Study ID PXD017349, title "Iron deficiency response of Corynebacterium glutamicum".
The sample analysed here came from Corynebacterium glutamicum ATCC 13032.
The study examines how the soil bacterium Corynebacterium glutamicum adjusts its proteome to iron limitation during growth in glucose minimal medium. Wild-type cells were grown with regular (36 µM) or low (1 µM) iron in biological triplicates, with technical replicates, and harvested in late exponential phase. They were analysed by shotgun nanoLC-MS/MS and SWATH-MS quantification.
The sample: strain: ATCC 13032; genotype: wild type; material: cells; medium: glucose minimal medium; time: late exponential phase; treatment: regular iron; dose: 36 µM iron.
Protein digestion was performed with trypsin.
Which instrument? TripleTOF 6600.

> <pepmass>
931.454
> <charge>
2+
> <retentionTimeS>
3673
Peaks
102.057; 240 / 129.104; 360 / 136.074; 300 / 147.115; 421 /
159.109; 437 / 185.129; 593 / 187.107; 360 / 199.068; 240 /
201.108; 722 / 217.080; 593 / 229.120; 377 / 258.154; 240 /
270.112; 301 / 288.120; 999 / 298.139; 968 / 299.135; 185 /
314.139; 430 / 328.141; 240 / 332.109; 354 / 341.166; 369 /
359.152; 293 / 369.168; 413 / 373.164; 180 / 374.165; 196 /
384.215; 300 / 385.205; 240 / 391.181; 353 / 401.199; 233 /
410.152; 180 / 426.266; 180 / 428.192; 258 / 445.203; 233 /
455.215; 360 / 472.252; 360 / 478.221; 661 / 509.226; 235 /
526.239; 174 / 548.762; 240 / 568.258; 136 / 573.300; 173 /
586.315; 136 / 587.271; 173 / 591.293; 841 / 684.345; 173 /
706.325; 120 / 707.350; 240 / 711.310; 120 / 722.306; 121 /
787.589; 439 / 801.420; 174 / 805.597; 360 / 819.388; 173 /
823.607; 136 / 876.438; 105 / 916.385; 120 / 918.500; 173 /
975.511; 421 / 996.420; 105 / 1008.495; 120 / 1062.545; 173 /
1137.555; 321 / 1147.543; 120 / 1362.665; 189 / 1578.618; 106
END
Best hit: VSEALANDSGVLDLSDEK (99%)
Molecular formula: C77H128N20O33; Monoisotopic mass: 1860.8953 Da; Bonds covered: 10 of 17; Taxon: Corynebacterium glutamicum; Measured neutral mass: 1860.893 Da; Order taken from the database: V1-S2, E3-L5, A6-D8, V11-L12, D16-E17
Identified fragments:
* 102.057 = imm. E
* 129.104 = y1-H2O
* 147.115 = y1
* 187.107 = b2
* 270.112 = int(SEA-H2O)
* 288.120 = int(SEA)
* 298.139 = b3-H2O
* 374.165 = y3-NH3
* 391.181 = y3
* 478.221 = y4
* 573.300 = y5-H2O
* 591.293 = y5
* 706.325 = y6
* 801.420 = y7-H2O
* 918.500 = y8
* 975.511 = y9
* 1062.545 = y10
* 1362.665 = y13